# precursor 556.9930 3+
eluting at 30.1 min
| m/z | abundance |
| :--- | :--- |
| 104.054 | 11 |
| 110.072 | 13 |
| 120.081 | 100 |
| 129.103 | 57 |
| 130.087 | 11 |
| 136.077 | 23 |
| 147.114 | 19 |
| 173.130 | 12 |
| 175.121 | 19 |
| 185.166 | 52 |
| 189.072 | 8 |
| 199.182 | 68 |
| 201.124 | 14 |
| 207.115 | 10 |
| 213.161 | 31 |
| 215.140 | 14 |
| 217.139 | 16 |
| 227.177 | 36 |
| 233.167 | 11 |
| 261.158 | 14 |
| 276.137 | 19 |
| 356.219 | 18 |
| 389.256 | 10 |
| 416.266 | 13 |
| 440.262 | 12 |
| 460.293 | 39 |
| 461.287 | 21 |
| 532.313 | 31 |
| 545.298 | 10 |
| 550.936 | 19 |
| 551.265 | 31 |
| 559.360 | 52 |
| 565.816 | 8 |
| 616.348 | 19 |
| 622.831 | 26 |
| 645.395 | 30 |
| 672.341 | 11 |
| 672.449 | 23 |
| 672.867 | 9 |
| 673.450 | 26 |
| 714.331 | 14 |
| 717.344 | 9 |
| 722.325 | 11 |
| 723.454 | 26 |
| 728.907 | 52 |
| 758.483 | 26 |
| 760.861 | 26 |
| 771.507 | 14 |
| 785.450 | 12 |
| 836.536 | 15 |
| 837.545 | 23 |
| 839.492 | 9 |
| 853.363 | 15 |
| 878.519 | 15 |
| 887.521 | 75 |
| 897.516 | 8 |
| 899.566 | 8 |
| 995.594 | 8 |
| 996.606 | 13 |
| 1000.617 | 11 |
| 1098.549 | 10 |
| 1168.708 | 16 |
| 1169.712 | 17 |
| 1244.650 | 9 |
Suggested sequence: VLLVDDEAGLRELVK
Estimated confidence: 90%
Not ruled out: nothing close
Modifications: none
Mass error: +6.8 ppm
Explained intensity: 19%
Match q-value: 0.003
Taxon: Acididesulfobacillus acetoxydans
Ion assignments: {"129.103": "y1-H2O", "130.087": "y1-NH3", "147.114": "y1", "185.166": "a2", "213.161": "b2", "622.831": "y11²⁺", "728.907": "y13²⁺", "785.450": "y14²⁺", "1244.650": "y11"}
Likely interfering peptide: LSGLKPNVSVLVATIR/3 at m/z 556.35, with y1 175.121, b2 201.124, y4 460.293, y5 559.360, y7 771.507, b10 995.594, y11 1168.708

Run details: The biological material was derived from Acididesulfobacillus acetoxydans. Conditions of this sample: strain: DSM 29876; material: cells; medium: anoxic basal medium with glycerol and yeast extract; time: mid-exponential phase; treatment: nitrate as electron acceptor (20 mM nitrate). Protease used: trypsin. For these measurements the instrument was Orbitrap Exploris 480 and fragmentation was done by HCD.